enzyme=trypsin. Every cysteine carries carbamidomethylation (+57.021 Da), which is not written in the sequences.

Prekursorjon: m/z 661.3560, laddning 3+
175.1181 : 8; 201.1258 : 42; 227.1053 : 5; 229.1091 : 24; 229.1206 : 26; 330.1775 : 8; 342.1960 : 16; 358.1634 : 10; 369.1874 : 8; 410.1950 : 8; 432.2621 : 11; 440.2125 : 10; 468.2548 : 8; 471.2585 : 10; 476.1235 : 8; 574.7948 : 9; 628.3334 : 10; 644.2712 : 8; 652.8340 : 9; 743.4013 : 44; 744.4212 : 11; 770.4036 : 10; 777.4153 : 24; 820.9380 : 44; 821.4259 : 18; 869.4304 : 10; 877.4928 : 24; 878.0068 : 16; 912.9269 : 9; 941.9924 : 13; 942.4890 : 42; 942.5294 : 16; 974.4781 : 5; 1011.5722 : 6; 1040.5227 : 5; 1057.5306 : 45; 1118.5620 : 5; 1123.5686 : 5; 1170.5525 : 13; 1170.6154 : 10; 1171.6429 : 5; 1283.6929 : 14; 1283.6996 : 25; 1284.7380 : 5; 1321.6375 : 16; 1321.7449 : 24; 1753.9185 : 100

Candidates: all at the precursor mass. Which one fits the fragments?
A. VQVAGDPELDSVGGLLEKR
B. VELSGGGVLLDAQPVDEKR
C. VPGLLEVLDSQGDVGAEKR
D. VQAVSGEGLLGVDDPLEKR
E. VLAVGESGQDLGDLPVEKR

Answer: B, VELSGGGVLLDAQPVDEKR. The number of matched b and y ions is 3 for A, 14 for B, 3 for C, 3 for D and 3 for E.

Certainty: 99%
Peaks accounted for:
- y1, 175.12
- a2, 201.13
- b2, 229.12
- b3, 342.20
- y3, 432.26
- int(QPVD), 440.21
- y5-H2O, 628.33
- y6, 743.40
- y15(2+), 777.42
- y16(2+), 820.94
- y17(2+), 877.49
- y18(2+), 941.99
- y8, 942.49
- y9, 1057.53
- y10, 1170.62
- y11, 1283.69
- y17, 1753.92